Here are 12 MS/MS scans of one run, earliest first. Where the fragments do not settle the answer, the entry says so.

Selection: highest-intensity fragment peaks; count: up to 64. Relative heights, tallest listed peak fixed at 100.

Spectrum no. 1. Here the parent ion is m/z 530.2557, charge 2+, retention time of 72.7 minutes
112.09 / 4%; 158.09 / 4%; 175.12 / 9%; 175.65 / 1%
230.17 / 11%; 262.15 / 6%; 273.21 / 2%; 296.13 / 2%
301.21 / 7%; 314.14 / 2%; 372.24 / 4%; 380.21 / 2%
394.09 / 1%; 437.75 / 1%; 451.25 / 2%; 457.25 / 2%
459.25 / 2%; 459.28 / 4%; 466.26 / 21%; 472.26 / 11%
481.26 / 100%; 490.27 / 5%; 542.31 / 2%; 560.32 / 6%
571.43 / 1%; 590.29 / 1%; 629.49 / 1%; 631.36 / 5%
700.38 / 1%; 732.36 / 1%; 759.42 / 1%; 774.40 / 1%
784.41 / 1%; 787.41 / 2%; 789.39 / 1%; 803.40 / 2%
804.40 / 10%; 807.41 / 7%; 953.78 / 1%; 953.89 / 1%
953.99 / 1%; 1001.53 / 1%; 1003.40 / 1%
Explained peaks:
  175.12 y1 +R
  262.15 y2 +S
  301.21 b1 +(tmt)-A
  372.24 b2 +A
  459.28 b3 +S
  560.32 b4 +T
  631.36 b5 +A
  158.09 y1-NH3
  590.29 y6-H3PO4
  542.31 b4-H2O
  700.38 b6-H3PO4
  787.41 b7-H3PO4
  273.21 a1
  481.26 precursor-H3PO4++
  112.09 immonium R-NH3
  230.17 tag ion
Candidate sequences:
1) (tmt)-AASTAS(ph)SR [fairly confident]
Monoisotopic mass: 1058.4960 Da
Cleavages seen: 7 of 7
Taxon: Chlamydomonas reinhardtii

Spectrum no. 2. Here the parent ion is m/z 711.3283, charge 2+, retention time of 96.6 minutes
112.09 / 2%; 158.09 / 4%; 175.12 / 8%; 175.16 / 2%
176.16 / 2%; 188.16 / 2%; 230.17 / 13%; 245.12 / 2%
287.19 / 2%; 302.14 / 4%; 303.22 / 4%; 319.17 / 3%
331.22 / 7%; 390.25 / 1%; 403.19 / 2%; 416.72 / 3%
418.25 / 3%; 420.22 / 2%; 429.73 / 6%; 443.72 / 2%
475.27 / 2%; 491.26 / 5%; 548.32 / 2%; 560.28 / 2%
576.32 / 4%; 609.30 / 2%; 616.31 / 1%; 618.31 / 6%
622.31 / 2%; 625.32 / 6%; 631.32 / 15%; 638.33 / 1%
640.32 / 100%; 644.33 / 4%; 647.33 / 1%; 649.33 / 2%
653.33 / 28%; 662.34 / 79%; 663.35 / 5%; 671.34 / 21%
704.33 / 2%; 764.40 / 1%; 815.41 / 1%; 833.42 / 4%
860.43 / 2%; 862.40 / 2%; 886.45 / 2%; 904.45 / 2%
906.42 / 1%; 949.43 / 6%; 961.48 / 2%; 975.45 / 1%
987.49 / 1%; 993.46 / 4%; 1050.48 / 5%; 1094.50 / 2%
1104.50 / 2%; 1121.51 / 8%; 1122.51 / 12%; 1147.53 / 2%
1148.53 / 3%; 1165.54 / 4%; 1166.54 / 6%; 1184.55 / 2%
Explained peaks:
  175.12 y1 +R
  319.17 y3 +GS
  420.22 y4 +T
  491.26 y5 +A
  331.22 b1 +(tmt)-T
  418.25 b2 +S
  475.27 b3 +G
  576.32 b4 +T
  663.35 b5 +S
  764.40 b6 +T
  158.09 y1-NH3
  245.12 y2-NH3
  302.14 y3-NH3
  403.19 y4-NH3
  560.28 y6-H3PO4
  906.42 y10-H3PO4
  993.46 y11-H3PO4
  833.42 b7-H3PO4
  904.45 b8-H3PO4
  303.22 a1
  390.25 a2
  548.32 a4
  662.34 precursor-H3PO4++
  112.09 immonium R-NH3
  230.17 tag ion
Candidate sequences:
1) (tmt)-TSGTSTS(ph)ATGSR [confident]
Monoisotopic mass: 1420.6398 Da
Cleavages seen: 10 of 11
Taxon: Chlamydomonas reinhardtii

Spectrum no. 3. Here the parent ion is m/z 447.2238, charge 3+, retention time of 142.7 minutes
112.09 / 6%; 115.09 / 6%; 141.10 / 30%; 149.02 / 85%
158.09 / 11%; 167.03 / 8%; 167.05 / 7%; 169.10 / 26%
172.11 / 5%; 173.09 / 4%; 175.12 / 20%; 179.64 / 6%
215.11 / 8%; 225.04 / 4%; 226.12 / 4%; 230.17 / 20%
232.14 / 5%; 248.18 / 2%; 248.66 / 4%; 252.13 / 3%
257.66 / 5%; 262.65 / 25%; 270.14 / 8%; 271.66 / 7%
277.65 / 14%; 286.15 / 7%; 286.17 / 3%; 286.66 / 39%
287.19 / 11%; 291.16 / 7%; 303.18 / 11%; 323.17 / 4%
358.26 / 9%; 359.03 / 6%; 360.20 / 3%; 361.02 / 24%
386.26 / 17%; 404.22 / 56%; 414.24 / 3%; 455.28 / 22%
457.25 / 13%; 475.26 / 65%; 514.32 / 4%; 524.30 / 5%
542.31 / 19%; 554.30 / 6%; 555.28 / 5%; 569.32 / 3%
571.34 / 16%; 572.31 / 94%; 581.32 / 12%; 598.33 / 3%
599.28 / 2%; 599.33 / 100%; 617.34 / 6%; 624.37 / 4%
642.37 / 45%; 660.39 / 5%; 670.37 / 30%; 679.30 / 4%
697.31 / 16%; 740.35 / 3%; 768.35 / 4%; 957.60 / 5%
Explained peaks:
  175.12 y1 +R
  232.14 y2 +G
  303.18 y3 +A
  404.22 y4 +T
  475.26 y5 +A
  572.31 y6 +P
  286.66 y6++
  287.19 b1 +(tmt)-G
  386.26 b2 +V
  697.31 b5 +S(ph)SG
  768.35 b6 +A
  158.09 y1-NH3
  215.11 y2-NH3
  286.15 y3-NH3
  457.25 y5-H2O
  554.30 y6-H2O
  555.28 y6-NH3
  277.65 y6-H2O++
  455.28 b3-H3PO4
  542.31 b4-H3PO4
  599.33 b5-H3PO4
  679.30 b5-H2O
  670.37 b6-H3PO4
  358.26 a2
  740.35 a6
  141.10 internal AP-CO
  169.10 internal AP
  173.09 internal AT
  226.12 internal GAP
  252.13 internal PAT-H2O
  270.14 internal PAT
  112.09 immonium R-NH3
  230.17 tag ion
Candidate sequences:
1) (tmt)-GVS(ph)SGAPATAGR [fairly confident]
Monoisotopic mass: 1338.6496 Da
Cleavages seen: 9 of 11
Taxon: Chlamydomonas reinhardtii

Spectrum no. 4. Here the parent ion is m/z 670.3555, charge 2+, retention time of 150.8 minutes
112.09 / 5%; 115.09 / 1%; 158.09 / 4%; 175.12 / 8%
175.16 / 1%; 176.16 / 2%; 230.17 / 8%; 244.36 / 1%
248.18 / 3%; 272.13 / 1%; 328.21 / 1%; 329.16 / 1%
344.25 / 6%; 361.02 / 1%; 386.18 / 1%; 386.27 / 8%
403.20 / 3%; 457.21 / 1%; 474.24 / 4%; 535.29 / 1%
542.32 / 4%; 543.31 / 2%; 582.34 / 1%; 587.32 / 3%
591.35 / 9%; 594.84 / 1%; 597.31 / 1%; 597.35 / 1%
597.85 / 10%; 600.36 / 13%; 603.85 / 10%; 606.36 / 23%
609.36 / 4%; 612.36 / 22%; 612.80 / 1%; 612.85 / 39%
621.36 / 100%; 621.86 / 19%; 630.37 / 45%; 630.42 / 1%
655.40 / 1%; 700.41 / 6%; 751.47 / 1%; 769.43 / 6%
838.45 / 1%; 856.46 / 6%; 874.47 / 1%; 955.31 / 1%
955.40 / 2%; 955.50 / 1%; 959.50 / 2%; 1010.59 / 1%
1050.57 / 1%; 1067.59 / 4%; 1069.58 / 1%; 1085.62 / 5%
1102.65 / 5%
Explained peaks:
  175.12 y1 +R
  403.20 y5
  474.24 y6 +A
  587.32 y7 +L
  700.41 y8 +L
  386.27 b1 +(tmt)-R
  158.09 y1-NH3
  272.13 y3-NH3
  329.16 y4-NH3
  386.18 y5-NH3
  457.21 y6-NH3
  769.43 y9-H3PO4
  856.46 y10-H3PO4
  542.32 b3-H3PO4
  655.40 b4-H3PO4
  1010.59 b9-H3PO4
  621.36 precursor-H3PO4++
  112.09 immonium R-NH3
  230.17 tag ion
Candidate sequences:
1) (tmt)-RSS(ph)LLAGGGGR [fairly confident]
2) (tmt)-RS(ph)SLLAGGGGR [doubtful]
Too few site-determining ions to place the modification firmly.
Monoisotopic mass: 1338.6972 Da
Cleavages seen: 6 of 10
Taxon: Chlamydomonas reinhardtii

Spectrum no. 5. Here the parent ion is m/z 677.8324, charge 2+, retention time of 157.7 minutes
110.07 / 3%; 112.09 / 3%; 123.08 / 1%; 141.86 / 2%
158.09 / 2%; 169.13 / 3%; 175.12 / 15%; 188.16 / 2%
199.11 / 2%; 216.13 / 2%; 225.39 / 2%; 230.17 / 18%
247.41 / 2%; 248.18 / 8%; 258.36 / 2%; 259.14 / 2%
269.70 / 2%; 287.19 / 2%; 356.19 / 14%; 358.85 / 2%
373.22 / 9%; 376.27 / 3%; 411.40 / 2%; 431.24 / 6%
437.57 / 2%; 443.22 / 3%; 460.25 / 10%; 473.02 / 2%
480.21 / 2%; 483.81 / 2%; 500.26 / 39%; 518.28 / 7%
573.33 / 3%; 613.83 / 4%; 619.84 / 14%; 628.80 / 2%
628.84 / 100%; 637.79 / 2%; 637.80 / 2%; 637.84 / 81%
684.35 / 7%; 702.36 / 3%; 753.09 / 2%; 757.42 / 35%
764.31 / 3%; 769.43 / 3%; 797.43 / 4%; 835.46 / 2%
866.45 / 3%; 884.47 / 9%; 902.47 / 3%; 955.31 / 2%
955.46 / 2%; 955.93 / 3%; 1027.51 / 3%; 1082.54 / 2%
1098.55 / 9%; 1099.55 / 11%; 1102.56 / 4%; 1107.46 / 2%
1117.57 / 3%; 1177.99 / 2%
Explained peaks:
  175.12 y1 +R
  373.22 y3 +PT
  460.25 y4 +S
  573.33 y5 +L
  757.42 y7 +PS
  287.19 b1 +(tmt)-G
  431.24 b3 +SG
  158.09 y1-NH3
  259.14 y2-NH3
  356.19 y3-NH3
  443.22 y4-NH3
  500.26 b4-H3PO4
  684.35 b6-H3PO4
  764.31 b6-H2O
  797.43 b7-H3PO4
  884.47 b8-H3PO4
  628.84 precursor-H3PO4++
  199.11 internal PT
  112.09 immonium R-NH3
  230.17 tag ion
Candidate sequences:
1) (tmt)-GSGS(ph)PSLSPTR [confident]
Monoisotopic mass: 1353.6492 Da
Cleavages seen: 7 of 10
Taxon: Chlamydomonas reinhardtii

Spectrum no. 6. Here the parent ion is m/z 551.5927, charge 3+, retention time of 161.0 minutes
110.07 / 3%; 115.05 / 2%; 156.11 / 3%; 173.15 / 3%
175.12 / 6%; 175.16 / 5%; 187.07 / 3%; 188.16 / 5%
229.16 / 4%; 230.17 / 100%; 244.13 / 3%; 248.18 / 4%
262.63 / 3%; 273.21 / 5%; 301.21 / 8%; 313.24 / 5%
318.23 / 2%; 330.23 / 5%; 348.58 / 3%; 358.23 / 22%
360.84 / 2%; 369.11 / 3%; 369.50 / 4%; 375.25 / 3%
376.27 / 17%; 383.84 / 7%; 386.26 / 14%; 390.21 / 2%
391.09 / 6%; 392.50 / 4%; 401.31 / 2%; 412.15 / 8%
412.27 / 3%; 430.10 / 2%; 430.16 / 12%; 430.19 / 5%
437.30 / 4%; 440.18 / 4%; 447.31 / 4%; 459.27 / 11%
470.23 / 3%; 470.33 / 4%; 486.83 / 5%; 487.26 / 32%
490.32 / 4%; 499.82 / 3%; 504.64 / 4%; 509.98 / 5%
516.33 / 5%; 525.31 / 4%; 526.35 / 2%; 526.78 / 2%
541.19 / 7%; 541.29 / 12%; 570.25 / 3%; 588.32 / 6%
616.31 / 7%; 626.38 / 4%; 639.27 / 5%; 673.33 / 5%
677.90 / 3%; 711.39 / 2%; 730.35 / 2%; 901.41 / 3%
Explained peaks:
  175.12 y1 +R
  390.21 y4 +GSA
  487.26 y5 +P
  244.13 y5++
  673.33 y7 +GE
  730.35 y8 +G
  901.41 y11 +GGG
  358.23 b2 +(tmt)-GA
  639.27 b5 +S(ph)GG
  470.23 y5-NH3
  541.29 b5-H3PO4
  711.39 b7-H3PO4
  330.23 a2
  230.17 tag ion
Candidate sequences:
1) (tmt)-GAS(ph)GGLGGGGGEPGSAR [confident]
Monoisotopic mass: 1651.7518 Da
Cleavages seen: 8 of 16
Taxon: Chlamydomonas reinhardtii

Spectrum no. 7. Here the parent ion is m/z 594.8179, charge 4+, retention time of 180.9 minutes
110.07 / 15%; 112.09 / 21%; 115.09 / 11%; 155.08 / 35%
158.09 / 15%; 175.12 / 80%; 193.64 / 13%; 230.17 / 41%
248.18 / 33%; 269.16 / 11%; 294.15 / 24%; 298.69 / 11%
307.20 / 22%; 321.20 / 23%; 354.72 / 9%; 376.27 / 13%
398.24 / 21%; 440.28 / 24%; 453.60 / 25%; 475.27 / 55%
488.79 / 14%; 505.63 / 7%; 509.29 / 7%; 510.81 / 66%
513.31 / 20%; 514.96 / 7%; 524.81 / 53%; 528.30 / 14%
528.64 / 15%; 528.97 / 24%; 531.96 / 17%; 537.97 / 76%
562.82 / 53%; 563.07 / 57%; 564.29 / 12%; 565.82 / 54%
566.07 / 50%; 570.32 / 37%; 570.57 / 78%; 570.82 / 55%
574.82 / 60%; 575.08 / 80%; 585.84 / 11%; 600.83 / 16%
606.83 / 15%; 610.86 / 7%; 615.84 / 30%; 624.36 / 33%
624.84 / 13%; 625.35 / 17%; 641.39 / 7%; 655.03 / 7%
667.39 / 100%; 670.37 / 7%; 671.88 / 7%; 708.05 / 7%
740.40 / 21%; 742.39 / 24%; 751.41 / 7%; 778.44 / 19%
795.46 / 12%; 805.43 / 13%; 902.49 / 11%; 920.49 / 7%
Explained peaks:
  175.12 y1 +R
  513.31 y5
  667.39 y7 +PG
  193.64 b1++ +(tmt)-R
  641.39 b4 +APS
  321.20 b4++
  795.46 b6 +PG
  398.24 b6++
  475.27 b8++ +PG
  524.81 b9++ +V
  453.60 b12+++ +PGR
  514.96 b14+++ +PS
  158.09 y1-NH3
  920.49 y10-H3PO4
  615.84 y13-H3PO4++
  440.28 b2-NH3
  624.36 b4-NH3
  778.44 b6-NH3
  570.32 precursor-H3PO4++++
  112.09 immonium R-NH3
  230.17 tag ion
  570.57 precursor-H3PO4++++ isotope
  570.82 precursor-H3PO4++++ 2nd isotope
Candidate sequences:
1) (tmt)-RAPSPGPGVPGRPSS(ph)PGPGAIR [leaning]
2) (tmt)-RAPSPGPGVPGRPS(ph)SPGPGAIR [doubtful]
Too few site-determining ions to place the modification firmly.
Taxon: Chlamydomonas reinhardtii

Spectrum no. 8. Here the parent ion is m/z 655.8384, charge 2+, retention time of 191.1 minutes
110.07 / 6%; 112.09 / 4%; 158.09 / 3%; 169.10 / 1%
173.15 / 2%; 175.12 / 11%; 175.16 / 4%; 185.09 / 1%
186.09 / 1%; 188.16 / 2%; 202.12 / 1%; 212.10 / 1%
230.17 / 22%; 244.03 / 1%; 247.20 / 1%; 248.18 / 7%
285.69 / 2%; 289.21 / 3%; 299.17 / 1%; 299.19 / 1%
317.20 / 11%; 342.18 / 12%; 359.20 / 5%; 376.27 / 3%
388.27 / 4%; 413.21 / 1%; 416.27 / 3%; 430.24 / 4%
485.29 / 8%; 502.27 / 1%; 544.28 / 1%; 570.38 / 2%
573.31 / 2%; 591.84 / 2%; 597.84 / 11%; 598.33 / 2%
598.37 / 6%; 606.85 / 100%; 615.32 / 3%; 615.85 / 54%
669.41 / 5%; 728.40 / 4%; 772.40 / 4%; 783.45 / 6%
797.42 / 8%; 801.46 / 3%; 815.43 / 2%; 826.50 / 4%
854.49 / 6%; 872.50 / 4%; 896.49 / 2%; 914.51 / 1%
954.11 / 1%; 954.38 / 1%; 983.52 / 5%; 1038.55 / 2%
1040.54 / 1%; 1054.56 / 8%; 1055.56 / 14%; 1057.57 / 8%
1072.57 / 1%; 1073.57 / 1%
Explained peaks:
  175.12 y1 +R
  359.20 y3 +PS
  430.24 y4 +A
  544.28 y5 +N
  615.32 y6 +A
  728.40 y7 +L
  317.20 b1 +(tmt)-S
  416.27 b2 +V
  158.09 y1-NH3
  342.18 y3-NH3
  413.21 y4-NH3
  797.42 y8-H3PO4
  896.49 y9-H3PO4
  485.29 b3-H3PO4
  598.37 b4-H3PO4
  669.41 b5-H3PO4
  783.45 b6-H3PO4
  854.49 b7-H3PO4
  289.21 a1
  388.27 a2
  606.85 precursor-H3PO4++
  169.10 internal AP
  185.09 internal PS
  186.09 internal AN
  299.17 internal LAN
  112.09 immonium R-NH3
  230.17 tag ion
Candidate sequences:
1) (tmt)-SVS(ph)LANAPSR [fairly confident]
Monoisotopic mass: 1309.6594 Da
Cleavages seen: 8 of 9
Taxon: Chlamydomonas reinhardtii

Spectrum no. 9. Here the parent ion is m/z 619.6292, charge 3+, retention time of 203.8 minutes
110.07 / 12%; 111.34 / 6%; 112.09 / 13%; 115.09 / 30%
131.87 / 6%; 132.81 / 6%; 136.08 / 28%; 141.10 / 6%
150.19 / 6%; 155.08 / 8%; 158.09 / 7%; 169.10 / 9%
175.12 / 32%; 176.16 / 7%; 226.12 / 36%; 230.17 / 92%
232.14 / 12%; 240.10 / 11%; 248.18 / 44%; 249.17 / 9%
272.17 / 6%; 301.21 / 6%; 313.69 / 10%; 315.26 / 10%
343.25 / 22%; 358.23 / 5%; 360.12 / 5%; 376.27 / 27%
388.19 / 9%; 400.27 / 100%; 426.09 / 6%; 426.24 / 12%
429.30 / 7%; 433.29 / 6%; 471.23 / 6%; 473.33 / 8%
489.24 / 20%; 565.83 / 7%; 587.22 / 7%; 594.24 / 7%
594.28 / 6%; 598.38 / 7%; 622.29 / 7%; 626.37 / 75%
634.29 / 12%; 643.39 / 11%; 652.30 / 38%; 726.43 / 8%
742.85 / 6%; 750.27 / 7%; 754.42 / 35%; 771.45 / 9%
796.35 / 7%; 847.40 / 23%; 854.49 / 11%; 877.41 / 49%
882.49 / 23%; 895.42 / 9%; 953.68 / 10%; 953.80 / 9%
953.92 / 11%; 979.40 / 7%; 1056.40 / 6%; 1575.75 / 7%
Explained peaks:
  175.12 y1 +R
  232.14 y2 +G
  587.22 y5 +TSS(ph)
  750.27 y6 +Y
  343.25 b1 +(tmt)-L
  400.27 b2 +G
  626.37 b4 +PE
  754.42 b5 +Q
  882.49 b6 +Q
  158.09 y1-NH3
  388.19 y4-H3PO4
  489.24 y5-H3PO4
  652.30 y6-H3PO4
  877.41 y8-H3PO4
  315.26 a1
  598.38 a4
  726.43 a5
  854.49 a6
  155.08 internal GP
  226.12 internal QP
  112.09 immonium R-NH3
  136.08 immonium Y
  230.17 tag ion
Candidate sequences:
1) (tmt)-LGPEQQPQYTSS(ph)GR [tentative]
2) (tmt)-LGPEQQPQYTS(ph)SGR [doubtful]
Too few site-determining ions to place the modification firmly.
Taxon: Chlamydomonas reinhardtii

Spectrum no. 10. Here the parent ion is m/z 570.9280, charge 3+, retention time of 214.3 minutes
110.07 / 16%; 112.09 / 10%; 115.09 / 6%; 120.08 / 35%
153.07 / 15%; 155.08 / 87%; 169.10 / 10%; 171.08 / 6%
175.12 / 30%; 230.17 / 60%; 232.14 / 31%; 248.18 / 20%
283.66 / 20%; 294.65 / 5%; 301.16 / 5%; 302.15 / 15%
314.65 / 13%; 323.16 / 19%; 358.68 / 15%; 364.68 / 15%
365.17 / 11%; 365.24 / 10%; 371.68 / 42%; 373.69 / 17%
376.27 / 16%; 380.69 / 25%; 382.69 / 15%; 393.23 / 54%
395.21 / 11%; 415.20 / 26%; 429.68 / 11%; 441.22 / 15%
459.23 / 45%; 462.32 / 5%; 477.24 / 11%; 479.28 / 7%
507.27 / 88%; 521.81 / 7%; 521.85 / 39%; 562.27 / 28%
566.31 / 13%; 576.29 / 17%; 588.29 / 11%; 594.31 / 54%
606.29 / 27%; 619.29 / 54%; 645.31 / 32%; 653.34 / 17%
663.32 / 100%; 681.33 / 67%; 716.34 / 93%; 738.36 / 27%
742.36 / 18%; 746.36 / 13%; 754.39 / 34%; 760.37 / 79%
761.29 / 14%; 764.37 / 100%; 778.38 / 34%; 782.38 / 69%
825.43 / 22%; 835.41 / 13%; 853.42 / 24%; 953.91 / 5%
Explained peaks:
  175.12 y1 +R
  232.14 y2 +G
  761.29 y7
  429.68 y8++ +P
  393.23 b1 +(tmt)-Y
  507.27 b2 +N
  594.31 b3 +S
  681.33 b4 +S
  782.38 b5 +T
  853.42 b6 +A
  301.16 y3-H3PO4
  459.23 y5-H3PO4
  606.29 y6-H3PO4
  760.37 y8-H3PO4
  380.69 y8-H3PO4++
  576.29 b3-H2O
  663.32 b4-H2O
  764.37 b5-H2O
  835.41 b6-H2O
  365.24 a1
  479.28 a2
  566.31 a3
  653.34 a4
  754.39 a5
  825.43 a6
  155.08 internal PG
  169.10 internal AP
  302.15 internal PGF
  112.09 immonium R-NH3
  120.08 immonium F
  230.17 tag ion
Candidate sequences:
1) (tmt)-YNSSTAPGFGTS(ph)GR [fairly confident]
2) (tmt)-YNSSTAPGFGT(ph)SGR [doubtful]
Too few site-determining ions to place the modification firmly.
Monoisotopic mass: 1709.7613 Da
Cleavages seen: 9 of 13
Taxon: Chlamydomonas reinhardtii

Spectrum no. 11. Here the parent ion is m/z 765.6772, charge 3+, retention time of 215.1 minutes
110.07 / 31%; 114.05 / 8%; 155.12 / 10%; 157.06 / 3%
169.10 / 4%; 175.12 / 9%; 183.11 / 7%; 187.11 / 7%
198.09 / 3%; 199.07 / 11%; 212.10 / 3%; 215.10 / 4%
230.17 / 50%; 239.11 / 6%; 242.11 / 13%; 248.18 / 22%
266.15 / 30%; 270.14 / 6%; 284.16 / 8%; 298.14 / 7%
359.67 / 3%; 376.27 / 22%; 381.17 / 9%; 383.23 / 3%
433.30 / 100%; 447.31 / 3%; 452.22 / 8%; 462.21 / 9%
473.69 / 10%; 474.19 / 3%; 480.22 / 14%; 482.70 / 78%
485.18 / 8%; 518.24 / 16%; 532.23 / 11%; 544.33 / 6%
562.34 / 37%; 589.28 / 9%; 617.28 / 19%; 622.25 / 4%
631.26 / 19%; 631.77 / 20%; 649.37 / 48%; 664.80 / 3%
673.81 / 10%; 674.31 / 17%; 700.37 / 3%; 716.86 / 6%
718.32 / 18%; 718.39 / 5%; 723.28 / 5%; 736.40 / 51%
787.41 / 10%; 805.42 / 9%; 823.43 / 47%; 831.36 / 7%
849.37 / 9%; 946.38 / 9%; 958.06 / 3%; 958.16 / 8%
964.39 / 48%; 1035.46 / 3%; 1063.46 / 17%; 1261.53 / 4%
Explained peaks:
  376.27 y1 +K(tmt)
  433.30 y2 +G
  562.34 y3 +E
  649.37 y4 +S
  736.40 y5 +S
  823.43 y6 +S
  114.05 b1 +(ac)-A
  242.11 b2 +Q
  480.22 b4 +TH
  617.28 b5 +H
  718.32 b6 +T
  359.67 b6++
  849.37 b7 +M
  964.39 b8 +D
  482.70 b8++
  1063.46 b9 +V
  532.23 b9++
  544.33 y3-H2O
  718.39 y5-H2O
  805.42 y6-H2O
  462.21 b4-H2O
  831.36 b7-H2O
  946.38 b8-H2O
  473.69 b8-H2O++
  474.19 b8-NH3++
  1261.53 b11-H3PO4
  631.26 b11-H3PO4++
  452.22 a4
  589.28 a5
  1035.46 a9
  187.11 internal DV-CO
  215.10 internal DV
  239.11 internal TH
  485.18 internal HTMD
  110.07 immonium H
  230.17 tag ion
  631.77 b11-H3PO4++ isotope
Candidate sequences:
1) (ac)-AQTHHTMDVES(ph)LSSSEGK(tmt) [confident]
Monoisotopic mass: 2294.0089 Da
Cleavages seen: 14 of 17
Taxon: Chlamydomonas reinhardtii

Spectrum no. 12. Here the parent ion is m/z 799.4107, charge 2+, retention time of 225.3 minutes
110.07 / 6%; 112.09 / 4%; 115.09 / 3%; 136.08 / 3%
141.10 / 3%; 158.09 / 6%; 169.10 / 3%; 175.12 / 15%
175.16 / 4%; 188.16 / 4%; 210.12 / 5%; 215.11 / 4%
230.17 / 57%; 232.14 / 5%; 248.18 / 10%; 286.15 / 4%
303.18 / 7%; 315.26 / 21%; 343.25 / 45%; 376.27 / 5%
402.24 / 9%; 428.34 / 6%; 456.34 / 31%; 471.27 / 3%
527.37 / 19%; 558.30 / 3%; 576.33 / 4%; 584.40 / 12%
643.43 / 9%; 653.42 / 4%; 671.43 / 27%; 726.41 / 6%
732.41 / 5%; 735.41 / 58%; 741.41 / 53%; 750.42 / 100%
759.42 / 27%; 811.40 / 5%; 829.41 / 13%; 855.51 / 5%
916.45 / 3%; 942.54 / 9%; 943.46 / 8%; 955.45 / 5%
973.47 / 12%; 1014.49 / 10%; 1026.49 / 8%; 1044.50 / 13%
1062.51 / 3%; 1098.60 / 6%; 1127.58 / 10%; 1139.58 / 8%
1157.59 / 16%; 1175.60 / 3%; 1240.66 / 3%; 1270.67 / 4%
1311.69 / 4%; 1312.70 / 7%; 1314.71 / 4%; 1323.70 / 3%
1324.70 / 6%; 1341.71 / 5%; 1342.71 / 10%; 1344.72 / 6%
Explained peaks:
  175.12 y1 +R
  232.14 y2 +G
  303.18 y3 +A
  402.24 y4 +V
  343.25 b1 +(tmt)-L
  456.34 b2 +L
  527.37 b3 +A
  584.40 b4 +G
  671.43 b5 +S
  855.51 b7 +PS
  942.54 b8 +S
  158.09 y1-NH3
  215.11 y2-NH3
  286.15 y3-NH3
  471.27 y5-H3PO4
  558.30 y6-H3PO4
  829.41 y9-H3PO4
  916.45 y10-H3PO4
  973.47 y11-H3PO4
  1044.50 y12-H3PO4
  1157.59 y13-H3PO4
  653.42 b5-H2O
  1098.60 b10-H3PO4
  315.26 a1
  428.34 a2
  643.43 a5
  750.42 precursor-H3PO4++
  112.09 immonium R-NH3
  230.17 tag ion
Candidate sequences:
1) (tmt)-LLAGSPSSSS(ph)VAGR [fairly confident]
2) (tmt)-LLAGSPSSS(ph)SVAGR [doubtful]
Too few site-determining ions to place the modification firmly.
Monoisotopic mass: 1596.8075 Da
Cleavages seen: 11 of 13

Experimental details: Sample from Chlamydomonas reinhardtii. Conditions of this sample: method: TMT 6-plex, Q Exactive Plus. The digesting enzyme was trypsin. Fragment ions were generated by HCD.